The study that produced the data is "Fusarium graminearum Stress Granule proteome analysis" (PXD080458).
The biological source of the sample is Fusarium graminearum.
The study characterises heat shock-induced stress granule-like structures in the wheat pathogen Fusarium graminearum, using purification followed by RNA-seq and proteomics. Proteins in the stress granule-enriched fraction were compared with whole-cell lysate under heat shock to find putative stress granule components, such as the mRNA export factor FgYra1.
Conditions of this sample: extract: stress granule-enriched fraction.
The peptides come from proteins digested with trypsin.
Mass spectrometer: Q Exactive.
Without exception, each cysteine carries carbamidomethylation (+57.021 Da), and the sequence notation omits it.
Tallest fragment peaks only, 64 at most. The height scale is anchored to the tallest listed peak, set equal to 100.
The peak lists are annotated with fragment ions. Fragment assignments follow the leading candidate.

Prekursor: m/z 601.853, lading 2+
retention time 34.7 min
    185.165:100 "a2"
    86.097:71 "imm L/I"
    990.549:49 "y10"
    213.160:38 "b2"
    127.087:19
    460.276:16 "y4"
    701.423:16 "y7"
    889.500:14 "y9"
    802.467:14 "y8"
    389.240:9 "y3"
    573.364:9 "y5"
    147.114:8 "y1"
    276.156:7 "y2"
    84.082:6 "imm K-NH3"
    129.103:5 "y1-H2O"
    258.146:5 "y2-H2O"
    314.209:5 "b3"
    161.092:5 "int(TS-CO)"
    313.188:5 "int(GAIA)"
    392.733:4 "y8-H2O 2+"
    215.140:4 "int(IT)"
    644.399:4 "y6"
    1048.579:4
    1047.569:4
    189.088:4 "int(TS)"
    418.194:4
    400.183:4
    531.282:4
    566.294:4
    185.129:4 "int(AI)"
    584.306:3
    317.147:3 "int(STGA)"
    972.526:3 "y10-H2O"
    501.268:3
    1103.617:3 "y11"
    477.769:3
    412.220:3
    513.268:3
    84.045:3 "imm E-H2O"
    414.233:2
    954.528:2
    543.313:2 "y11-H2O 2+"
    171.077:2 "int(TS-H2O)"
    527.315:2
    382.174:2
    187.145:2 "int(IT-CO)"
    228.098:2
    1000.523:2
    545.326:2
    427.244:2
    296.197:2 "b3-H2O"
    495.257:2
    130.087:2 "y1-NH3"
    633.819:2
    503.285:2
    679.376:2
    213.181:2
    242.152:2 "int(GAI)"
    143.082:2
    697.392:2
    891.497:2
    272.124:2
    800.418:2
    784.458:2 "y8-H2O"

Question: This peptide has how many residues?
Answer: Its length is 12 residues.

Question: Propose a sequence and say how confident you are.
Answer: VITSTGAIALEK (confidence 99%)

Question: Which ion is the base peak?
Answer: For m/z 185.165, the assignment is a2: the first 2 residues (VI), charge 1+, minus CO.

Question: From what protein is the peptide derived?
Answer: Dihydrolipoyl dehydrogenase (FUG_LOCUS350151, A0A4V6J6T5, Gibberella zeae), residues 208 to 219.